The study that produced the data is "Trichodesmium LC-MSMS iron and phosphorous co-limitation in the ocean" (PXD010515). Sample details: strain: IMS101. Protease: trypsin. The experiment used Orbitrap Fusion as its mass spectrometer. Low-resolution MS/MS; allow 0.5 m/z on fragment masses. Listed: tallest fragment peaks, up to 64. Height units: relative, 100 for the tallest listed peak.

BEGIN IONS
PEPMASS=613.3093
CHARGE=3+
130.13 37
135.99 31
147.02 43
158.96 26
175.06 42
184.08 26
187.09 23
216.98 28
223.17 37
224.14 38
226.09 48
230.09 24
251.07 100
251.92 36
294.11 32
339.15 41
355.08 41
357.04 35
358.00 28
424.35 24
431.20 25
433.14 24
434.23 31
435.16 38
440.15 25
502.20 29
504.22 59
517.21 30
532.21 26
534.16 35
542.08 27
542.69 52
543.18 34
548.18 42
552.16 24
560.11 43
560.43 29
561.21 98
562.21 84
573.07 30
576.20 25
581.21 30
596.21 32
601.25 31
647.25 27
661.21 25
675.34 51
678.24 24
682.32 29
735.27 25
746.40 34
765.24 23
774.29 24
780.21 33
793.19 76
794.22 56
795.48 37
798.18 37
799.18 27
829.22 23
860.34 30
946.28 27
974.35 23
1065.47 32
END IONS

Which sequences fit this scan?
KYGAGVVVGTIDEDGMAR
Confidence: 0.99

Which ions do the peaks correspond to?
135.99 immonium Y | 175.06 y1+ | 434.23 y4+ | 504.22 y9++ | 532.21 y5-NH3+ | 576.20 b6+ | 581.21 b12++ | 647.25 a7+ | 661.21 y6-NH3+ | 675.34 b7+ | 678.24 y6+ | 774.29 b8+ or y16++ | 793.19 y7+

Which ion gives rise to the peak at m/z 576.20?
m/z 576.20 is assigned as b6+, that is, the first 6 residues (KYGAGV), charge 1+.

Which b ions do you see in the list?
b6, b7 and b12.

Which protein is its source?
Methionine synthase (Tery_1073, Q116Y2), residues 457 to 474.